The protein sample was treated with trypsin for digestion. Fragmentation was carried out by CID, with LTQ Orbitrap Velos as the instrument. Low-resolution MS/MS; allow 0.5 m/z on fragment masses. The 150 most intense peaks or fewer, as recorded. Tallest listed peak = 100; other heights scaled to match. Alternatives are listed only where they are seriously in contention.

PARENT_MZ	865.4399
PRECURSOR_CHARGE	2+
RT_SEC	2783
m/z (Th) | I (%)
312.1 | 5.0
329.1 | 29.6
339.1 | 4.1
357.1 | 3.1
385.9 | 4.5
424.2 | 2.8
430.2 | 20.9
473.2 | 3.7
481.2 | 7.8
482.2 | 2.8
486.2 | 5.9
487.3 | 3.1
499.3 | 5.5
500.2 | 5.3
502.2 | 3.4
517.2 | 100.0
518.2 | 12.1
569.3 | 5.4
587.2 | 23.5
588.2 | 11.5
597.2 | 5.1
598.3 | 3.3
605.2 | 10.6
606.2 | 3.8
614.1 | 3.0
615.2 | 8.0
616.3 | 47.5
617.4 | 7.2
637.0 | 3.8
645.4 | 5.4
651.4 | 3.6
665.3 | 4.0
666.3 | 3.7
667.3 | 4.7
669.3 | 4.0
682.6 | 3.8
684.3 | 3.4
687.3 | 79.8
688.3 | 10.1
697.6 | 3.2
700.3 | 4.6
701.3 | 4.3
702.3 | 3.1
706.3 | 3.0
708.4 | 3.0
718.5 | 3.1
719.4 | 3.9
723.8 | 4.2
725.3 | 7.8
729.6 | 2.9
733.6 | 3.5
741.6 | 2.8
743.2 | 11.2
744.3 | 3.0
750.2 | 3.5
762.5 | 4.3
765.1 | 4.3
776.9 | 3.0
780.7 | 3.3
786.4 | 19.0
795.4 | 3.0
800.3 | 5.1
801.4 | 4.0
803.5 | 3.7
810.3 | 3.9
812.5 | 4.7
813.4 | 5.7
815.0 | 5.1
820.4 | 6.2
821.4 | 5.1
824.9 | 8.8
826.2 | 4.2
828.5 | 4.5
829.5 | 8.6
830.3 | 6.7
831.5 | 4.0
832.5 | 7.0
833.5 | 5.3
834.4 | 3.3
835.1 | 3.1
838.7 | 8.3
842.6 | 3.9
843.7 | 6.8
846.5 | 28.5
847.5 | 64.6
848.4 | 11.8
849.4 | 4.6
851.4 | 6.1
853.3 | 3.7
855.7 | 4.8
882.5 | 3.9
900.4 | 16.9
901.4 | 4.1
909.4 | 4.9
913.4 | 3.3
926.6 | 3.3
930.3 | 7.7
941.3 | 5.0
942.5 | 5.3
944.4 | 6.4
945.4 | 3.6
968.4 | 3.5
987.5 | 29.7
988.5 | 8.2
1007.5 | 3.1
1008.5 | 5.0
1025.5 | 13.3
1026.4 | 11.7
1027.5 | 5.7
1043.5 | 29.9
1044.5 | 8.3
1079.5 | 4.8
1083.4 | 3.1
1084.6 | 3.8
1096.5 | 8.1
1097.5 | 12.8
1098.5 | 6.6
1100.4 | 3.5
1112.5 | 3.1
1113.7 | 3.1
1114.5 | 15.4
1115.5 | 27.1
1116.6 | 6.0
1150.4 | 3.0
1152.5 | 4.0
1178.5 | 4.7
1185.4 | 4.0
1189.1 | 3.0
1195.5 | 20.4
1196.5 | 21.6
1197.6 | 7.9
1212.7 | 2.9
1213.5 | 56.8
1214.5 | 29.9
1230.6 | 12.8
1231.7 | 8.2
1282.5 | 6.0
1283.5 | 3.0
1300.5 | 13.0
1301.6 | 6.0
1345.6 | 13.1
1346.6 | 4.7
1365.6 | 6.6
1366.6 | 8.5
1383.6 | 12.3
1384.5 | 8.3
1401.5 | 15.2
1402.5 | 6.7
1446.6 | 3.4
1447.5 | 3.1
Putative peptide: LGLTDDQSNVAVSTPGR
Match probability: 0.99
Chemical formula: C71H120N22O28 | Precursor mass error: +0.6 ppm | Bonds covered: 12 of 16 | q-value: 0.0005 | Neutral mass: 1728.865 Da | Residues the ladder does not order: L1-L3, P15-R17
Fragment assignments: 517.2 = y5 | 687.3 = y7 | 1213.5 = b12 | 616.3 = y6 | 1214.5 = b12 isotope | 1043.5 = b10 | 987.5 = y10 | 329.1 = y3 | 1115.5 = y11 | 587.2 = a6 | 1196.5 = b12-NH3 | 430.2 = y4 | 1195.5 = b12-H2O | 786.4 = y8 | 900.4 = y9 | 1114.5 = b11 | 1401.5 = b14 | 1025.5 = b10-H2O | 1345.6 = y13 | 1300.5 = b13 | 1097.5 = y11-H2O or b11-NH3 | 1230.6 = y12 | 1383.6 = b14-H2O | 518.2 = y5 isotope | 743.2 = b7 | 688.3 = y7 isotope | 1044.5 = b10 isotope | 1384.5 = b14-H2O isotope | 1231.7 = y12 isotope | 988.5 = y10 isotope | 1096.5 = b11-H2O | 615.2 = b6 | 1197.6 = b12-NH3 isotope | 725.3 = b7-H2O | 617.4 = y6 isotope | 1402.5 = b14 isotope | 944.4 = b9 | 1301.6 = b13 isotope | 1282.5 = b13-H2O | 1116.6 = y11 isotope | 813.4 = b8-NH3 | 597.2 = b6-H2O | 312.1 = y3-NH3 | 1346.6 = y13 isotope | 901.4 = y9 isotope | 669.3 = y7-H2O | 882.5 = y9-H2O | 945.4 = b9 isotope | 1446.6 = y14 | 1447.5 = y14 isotope | 744.3 = b7 isotope